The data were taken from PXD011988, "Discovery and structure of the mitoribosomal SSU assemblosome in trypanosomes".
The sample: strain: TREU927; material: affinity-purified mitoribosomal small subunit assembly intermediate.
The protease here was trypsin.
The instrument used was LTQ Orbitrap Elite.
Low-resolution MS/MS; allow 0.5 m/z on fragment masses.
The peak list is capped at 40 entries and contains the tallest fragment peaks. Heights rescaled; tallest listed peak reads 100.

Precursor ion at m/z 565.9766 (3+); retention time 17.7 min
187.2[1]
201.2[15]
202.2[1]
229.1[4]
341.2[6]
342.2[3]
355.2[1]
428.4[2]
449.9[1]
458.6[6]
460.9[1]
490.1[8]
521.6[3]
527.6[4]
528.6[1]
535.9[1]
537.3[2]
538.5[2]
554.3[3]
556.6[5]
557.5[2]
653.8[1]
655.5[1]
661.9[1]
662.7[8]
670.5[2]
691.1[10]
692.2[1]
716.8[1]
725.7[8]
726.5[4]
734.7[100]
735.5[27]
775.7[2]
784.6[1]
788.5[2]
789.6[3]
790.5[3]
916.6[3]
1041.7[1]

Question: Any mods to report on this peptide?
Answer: No.

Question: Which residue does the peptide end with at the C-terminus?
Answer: Lysine, K.

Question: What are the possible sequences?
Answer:
1. DISGPRPGNFVKPPSK | secure

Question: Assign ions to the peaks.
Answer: 201.2 is a_2; 229.1 is b_2; 490.1 is y_14^3; 521.6 is b_10^2; 556.6 is y_5; 557.5 is y_5 M+1; 662.7 is y_12^2; 691.1 is y_13^2; 734.7 is y_14^2; 775.7 is b_15^2; 916.6 is y_8

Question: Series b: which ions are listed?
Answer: b2, b10 and b15.